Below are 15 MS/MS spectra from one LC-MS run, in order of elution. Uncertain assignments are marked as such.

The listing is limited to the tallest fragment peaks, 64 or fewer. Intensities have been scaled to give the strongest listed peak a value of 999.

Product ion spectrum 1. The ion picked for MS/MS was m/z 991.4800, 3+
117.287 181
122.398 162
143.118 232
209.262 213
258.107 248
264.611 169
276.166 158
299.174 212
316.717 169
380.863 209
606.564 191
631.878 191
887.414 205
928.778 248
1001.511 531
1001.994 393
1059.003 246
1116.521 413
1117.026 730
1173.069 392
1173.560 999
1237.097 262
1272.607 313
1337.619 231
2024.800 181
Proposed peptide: GLQEAQLDDTKVQEGSQEEELRQANR with an M+1 precursor, probability 50%; or GLQEAQLDDTKVQEGSQEEELRQAN(deam)R, probability 10%; or GLQEAQLDDTKVQEGSQ(deam)EEELRQANR, probability 5%; or GLQEAQLDDTKVQEGSQEEELRQ(deam)ANR, probability 5%
Matched peaks, assuming the first: 143.118 a2, 299.174 b3, 1001.511 y17^2, 1059.003 y18^2, 1116.521 y19^2, 1117.026 y19^2 M+1, 1173.069 y20^2, 1237.097 y21^2, 1272.607 y10

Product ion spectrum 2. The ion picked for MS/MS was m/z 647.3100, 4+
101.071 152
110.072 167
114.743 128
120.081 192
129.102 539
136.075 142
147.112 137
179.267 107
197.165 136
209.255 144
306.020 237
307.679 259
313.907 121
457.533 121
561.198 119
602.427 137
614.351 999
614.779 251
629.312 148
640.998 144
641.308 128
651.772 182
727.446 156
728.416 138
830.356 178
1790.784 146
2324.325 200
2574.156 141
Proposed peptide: TPEEMKHSQSM(ox)IEDAQLPLEQK with an M+1 precursor, probability 30%; or TPEEM(ox)KHSQSMIEDAQLPLEQK with an M+1 precursor, probability 25%
Positional isomers that this scan does not fully resolve.
Matched peaks, assuming the first: 101.071 immonium Q, 110.072 immonium H, 129.102 y1-18, 147.112 y1, 307.679 y5^2, 614.351 y5, 651.772 b11^2, 727.446 y6, 830.356 b14^2

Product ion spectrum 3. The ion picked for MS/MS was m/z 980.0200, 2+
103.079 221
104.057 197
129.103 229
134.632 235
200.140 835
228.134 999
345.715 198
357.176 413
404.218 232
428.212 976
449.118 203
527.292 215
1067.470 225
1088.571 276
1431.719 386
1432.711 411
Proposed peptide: NLEAVETLNQLNSKDAAK with an M+1 precursor, probability 90%
Monoisotopic mass: 1957.0116 Da
Stretches of unproven order: N1-L2, E6-L8, N9-K14, D15-K18
Matched peaks: 129.103 y1-18, 200.140 a2, 228.134 b2, 357.176 b3, 404.218 y4, 428.212 b4, 527.292 b5, 1088.571 y10, 1431.719 y13, 1432.711 y13 M+1

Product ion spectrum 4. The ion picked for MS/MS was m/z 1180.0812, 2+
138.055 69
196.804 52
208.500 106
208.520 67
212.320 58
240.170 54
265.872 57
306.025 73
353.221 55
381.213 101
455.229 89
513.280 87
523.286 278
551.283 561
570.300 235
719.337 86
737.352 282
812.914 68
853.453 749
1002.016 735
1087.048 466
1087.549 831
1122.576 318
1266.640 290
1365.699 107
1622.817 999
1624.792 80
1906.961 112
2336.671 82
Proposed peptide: GEP(ox)GPP(ox)GLP(ox)GSVGSP(ox)GVP(ox)GIGPP(ox)GAR, probability 35%
Matched peaks: 381.213 internal PP(ox)GL, 513.280 y5, 551.283 internal P(ox)GPP(ox)GL, 570.300 y6, 719.337 b8-18, 737.352 b8, 853.453 y9, 1002.016 y22^2, 1087.048 y24^2, 1087.549 y24^2 M+1, 1122.576 y12, 1266.640 y14, 1365.699 y15, 1622.817 y18

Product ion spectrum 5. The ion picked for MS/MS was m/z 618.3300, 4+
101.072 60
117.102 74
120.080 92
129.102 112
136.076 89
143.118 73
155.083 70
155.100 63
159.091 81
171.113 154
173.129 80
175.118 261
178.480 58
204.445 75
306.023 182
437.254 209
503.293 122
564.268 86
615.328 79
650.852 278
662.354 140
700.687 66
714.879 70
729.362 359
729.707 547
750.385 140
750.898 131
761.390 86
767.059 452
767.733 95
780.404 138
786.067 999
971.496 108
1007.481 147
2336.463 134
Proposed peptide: LGLSDREAQAQALQDRVDSLQR with an M+1 precursor, probability 90%
Monoisotopic mass: 2468.2732 Da
Stretches of unproven order: S4-Q9, L13-D15, R16-D18, S19-Q21
Matched peaks: 101.072 immonium Q, 143.118 a2, 171.113 b2, 175.118 y1, 437.254 y7^2, 503.293 y4, 615.328 y10^2, 650.852 y11^2, 714.879 y12^2, 729.362 y19^3, 750.385 y13^2, 767.059 y20^3, 786.067 y21^3, 971.496 y8-17

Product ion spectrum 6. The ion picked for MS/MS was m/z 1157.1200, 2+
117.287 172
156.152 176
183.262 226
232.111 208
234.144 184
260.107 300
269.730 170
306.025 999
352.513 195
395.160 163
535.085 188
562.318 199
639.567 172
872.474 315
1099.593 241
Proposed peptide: C(cam)VVDVDANKVILNPVNTNLSK with an M+1 precursor, probability 80%; or C(cam)VVDVDAN(deam)KVILNPVNTNLSK, probability 5%
A deamidated peptide is hard to tell from a heavier isotope of the unmodified one.
Matched peaks, assuming the first: 232.111 a2, 234.144 y2, 260.107 b2, 562.318 y5, 872.474 y8, 1099.593 y10

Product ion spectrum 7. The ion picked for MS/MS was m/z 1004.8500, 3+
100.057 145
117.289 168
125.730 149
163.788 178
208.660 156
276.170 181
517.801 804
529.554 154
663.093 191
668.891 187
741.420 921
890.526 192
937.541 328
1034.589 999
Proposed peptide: SGIDFGSLLKKDNEESEQPPVPGTPTLR with an M+1 precursor, probability 50%; or SGIDFGSLLKKDN(deam)EESEQPPVPGTPTLR, probability 5%
A deamidated peptide is hard to tell from a heavier isotope of the unmodified one.
Matched peaks, assuming the first: 517.801 y10^2, 741.420 y7, 937.541 y9, 1034.589 y10

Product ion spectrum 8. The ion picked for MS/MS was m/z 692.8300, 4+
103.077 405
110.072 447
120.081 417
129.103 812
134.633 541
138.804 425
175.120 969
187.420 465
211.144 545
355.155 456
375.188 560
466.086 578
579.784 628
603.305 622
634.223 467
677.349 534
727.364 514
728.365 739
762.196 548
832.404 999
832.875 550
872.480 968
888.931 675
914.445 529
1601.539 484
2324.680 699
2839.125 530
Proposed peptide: DSRDC(cam)PFLISSHFLLDDGMETRR with an M+1 precursor, probability 90%
Monoisotopic mass: 2766.2854 Da
Stretches of unproven order: D1-C5, P6-L8, S10-F13, L14-D17, G18-R22
Matched peaks: 110.072 immonium H, 120.081 immonium F, 175.120 y1, 375.188 y6^2, 603.305 y10^2, 634.223 b5, 832.404 y14^2, 888.931 y15^2

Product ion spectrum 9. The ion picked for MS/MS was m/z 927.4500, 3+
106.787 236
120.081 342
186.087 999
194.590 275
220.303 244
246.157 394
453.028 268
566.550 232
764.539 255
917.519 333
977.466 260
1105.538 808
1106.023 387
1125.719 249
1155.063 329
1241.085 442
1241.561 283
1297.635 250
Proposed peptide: GQLGDVGALDTVWRELQDAQEHDAR with an M+1 precursor, probability 60%
Matched peaks: 186.087 b2, 246.157 y2, 1105.538 y19^2, 1155.063 y20^2, 1241.085 y22^2, 1297.635 y23^2

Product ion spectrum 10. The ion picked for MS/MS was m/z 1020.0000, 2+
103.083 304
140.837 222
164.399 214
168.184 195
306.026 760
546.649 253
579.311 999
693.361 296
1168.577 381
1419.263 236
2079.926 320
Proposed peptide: FSGSAFSSVFQSINPSTFK with an M+1 precursor, probability 60%
Matched peaks: 579.311 y5, 693.361 y6, 1168.577 y10

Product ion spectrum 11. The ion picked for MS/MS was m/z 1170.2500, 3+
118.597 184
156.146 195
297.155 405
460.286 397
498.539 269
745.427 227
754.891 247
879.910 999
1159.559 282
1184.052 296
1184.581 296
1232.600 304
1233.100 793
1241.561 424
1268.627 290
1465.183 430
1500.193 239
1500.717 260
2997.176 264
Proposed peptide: VLPAQATEYAFAFIQ(deam)VPQDDDARTDAVDSVVR, probability 80%
Matched peaks: 297.155 internal PAQ, 460.286 y4, 745.427 y7, 879.910 y16^2, 1159.559 y21^2, 1233.100 y22^2, 1268.627 y23^2, 1465.183 y26^2, 1500.717 y27^2

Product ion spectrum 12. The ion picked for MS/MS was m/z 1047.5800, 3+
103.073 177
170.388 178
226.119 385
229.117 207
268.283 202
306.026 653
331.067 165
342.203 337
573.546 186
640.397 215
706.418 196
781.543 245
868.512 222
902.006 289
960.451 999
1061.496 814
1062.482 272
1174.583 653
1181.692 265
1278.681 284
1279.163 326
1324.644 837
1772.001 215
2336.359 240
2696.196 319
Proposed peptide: DLLLGKLDIISPQLSSASLLTPQSAEC(cam)LR with an M+2 precursor, probability 85%
Monoisotopic mass: 3137.7006 Da
Stretches of unproven order: D1-L2, L4-K6, L7-D8, I9-S11, P12-L19, P22-R29
Matched peaks: 226.119 internal PQ, 229.117 b2, 342.203 b3, 640.397 b6, 868.512 b8, 960.451 y8, 1061.496 y9, 1174.583 y10, 1181.692 b11

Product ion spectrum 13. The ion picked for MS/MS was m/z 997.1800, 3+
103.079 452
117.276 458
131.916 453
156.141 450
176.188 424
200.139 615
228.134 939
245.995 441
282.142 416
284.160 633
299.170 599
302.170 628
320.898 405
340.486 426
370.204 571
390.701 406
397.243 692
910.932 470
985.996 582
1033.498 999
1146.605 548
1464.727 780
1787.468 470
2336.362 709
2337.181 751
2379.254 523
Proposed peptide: NLAALYSIGDTFTVFQTLDKC(cam)NDIIR with an M+1 precursor, probability 60%
Matched peaks: 200.139 a2, 228.134 b2, 282.142 b3-17, 299.170 b3, 370.204 b4, 985.996 y16^2, 1033.498 y8, 1146.605 y9

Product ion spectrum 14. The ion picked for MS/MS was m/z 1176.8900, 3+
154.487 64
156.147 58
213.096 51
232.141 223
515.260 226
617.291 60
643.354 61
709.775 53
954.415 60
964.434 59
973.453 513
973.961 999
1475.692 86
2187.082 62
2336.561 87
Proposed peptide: VAEEFFTSLELSPMPPEFWEGSMLEKPADGR with an M+2 precursor, probability 60%
Matched peaks: 232.141 y2, 515.260 y5, 643.354 y6, 973.453 y17^2, 973.961 y17^2 M+1, 1475.692 y13

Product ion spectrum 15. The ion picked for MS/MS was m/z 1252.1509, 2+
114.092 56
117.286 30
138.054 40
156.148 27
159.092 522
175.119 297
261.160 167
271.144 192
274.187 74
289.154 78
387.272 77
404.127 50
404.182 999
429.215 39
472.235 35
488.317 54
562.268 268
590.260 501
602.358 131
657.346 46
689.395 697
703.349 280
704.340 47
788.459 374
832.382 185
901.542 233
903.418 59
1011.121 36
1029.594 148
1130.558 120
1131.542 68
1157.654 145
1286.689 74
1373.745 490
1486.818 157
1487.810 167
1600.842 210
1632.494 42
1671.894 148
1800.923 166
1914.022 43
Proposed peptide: (ac)-VFDWIEANLSEQQIVSNTLVR, probability 90%
Monoisotopic mass: 2502.2755 Da
Precursor mass error: +4.7 ppm
Stretches of unproven order: V1-F2
Matched peaks: 114.092 a1, 159.092 immonium W, 175.119 y1, 261.160 a2, 271.144 b2-18, 274.187 y2, 289.154 b2, 387.272 y3, 404.182 b3, 429.215 internal WIE, 488.317 y4, 562.268 a4, 590.260 b4, 602.358 y5, 689.395 y6, 703.349 b5, 788.459 y7, 832.382 b6, 901.542 y8, 903.418 b7, 1029.594 y9, 1130.558 b9, 1157.654 y10, 1286.689 y11, 1373.745 y12, 1486.818 y13, 1487.810 y13 M+1, 1600.842 y14, 1671.894 y15, 1800.923 y16, 1914.022 y17

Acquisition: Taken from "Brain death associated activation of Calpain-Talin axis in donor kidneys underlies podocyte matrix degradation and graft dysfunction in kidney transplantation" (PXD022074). Taxon: Homo sapiens. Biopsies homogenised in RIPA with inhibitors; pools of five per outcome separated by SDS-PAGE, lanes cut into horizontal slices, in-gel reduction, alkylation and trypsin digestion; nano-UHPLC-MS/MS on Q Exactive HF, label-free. The sample: run type: fraction series; material: kidney cortex biopsy, pooled; fraction: gel slice 05. Cleavage enzyme: trypsin. Analysis was carried out on Q Exactive HF.